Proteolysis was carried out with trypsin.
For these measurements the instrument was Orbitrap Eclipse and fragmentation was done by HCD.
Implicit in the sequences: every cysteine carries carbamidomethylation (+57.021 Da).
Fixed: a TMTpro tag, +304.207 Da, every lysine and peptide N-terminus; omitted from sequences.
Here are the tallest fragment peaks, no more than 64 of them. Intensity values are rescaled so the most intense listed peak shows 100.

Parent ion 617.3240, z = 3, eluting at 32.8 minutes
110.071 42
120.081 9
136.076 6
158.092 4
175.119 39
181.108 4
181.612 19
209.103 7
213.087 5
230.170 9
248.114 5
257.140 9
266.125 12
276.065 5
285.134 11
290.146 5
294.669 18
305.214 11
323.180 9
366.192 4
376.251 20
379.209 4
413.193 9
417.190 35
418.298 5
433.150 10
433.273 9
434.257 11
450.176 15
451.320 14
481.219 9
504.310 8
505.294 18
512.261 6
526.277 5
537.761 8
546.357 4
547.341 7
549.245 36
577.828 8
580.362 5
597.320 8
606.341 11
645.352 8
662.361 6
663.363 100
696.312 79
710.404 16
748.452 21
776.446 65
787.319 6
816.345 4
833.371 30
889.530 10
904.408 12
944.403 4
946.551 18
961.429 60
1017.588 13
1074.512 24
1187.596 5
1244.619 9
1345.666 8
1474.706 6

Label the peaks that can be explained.
y(1)+: 175.119
y(2)+: 290.146
y(3)+: 450.176
y(4)+: 549.245
y(5)+: 696.312
y(6)+: 833.371
y(6)++: 417.190
y(7)+: 904.408
y(8)+: 961.429
y(8)++: 481.219
y(9)+: 1074.512
y(9)++: 537.761
y(10)+: 1187.596
y(11)+: 1244.619
y(12)+: 1345.666
y(13)+: 1474.706
b(1)+: 376.251
b(2)+: 505.294
b(3)+: 606.341
b(4)+: 663.363
b(5)+: 776.446
b(6)+: 889.530
b(7)+: 946.551
b(8)+: 1017.588
b(9)++: 577.828
y(1)-NH3+: 158.092
y(3)-NH3+: 433.150
y(6)-NH3+: 816.345
y(8)-NH3+: 944.403
b(4)-H2O+: 645.352
a(5)+: 748.452
int(AH-CO): 181.108
int(AH): 209.103
int(HF-CO): 257.140
int(GAH): 266.125
int(CD): 276.065
int(HF): 285.134
int(LGAH): 379.209
int(GAHF): 413.193
Imm-H: 110.071
Imm-F: 120.081
tag ion: 305.214

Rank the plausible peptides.
AETGLLGAHFVCDR (firm)

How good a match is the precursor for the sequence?
From the calculated m/z, 617.3232, an error of +1.3 ppm follows.

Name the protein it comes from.
Cytochrome b-c1 complex subunit 1, mitochondrial (UQCRC1, P31930), residues 349 to 362.

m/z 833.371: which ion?
At m/z 833.371: y(6)+, corresponding to the last 6 residues (HFVCDR), charge 1+.